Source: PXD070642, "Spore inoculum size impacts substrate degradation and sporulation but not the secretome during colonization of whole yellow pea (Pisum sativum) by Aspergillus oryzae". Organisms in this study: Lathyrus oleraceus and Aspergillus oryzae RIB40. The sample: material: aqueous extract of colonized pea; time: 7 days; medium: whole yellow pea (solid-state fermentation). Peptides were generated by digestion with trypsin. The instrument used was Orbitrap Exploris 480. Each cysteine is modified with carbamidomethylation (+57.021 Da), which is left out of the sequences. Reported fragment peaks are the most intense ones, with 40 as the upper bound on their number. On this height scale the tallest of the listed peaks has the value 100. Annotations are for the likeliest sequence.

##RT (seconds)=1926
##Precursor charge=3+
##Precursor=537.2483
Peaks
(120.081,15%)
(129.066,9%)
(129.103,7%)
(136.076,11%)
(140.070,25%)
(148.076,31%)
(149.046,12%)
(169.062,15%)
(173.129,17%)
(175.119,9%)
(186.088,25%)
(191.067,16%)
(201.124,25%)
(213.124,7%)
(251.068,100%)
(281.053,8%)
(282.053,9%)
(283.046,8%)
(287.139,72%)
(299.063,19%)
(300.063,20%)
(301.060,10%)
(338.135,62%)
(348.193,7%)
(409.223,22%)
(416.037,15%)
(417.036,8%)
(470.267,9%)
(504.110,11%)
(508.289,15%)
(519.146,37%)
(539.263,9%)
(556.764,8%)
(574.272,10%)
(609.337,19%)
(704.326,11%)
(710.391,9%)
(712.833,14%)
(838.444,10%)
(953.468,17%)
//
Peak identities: 186.088 -> b2 | 409.223 -> y3 | 609.337 -> y5 | 953.468 -> y9 | 508.289 -> y4 | 120.081 -> imm F | 169.062 -> b2-NH3 | 712.833 -> y13 2+ | 704.326 -> y13-NH3 2+ | 136.076 -> imm Y | 838.444 -> y8 | 175.119 -> y1 | 710.391 -> y6
Suggested sequence: GQNYGHN(deam)GATTVSFR
ID confidence: 0.98
Modified residues: deamidation on N7
Formula: C68H100N22O24
Intensity explained: 25%
From protein: DNA, SC102 (AO090102000092, Q2UB64)
Organism: Aspergillus oryzae
Precursor neutral mass: 1608.723 Da
Order not shown by the fragments: G1-Q2, N3-H6, G8-A9, S13-F14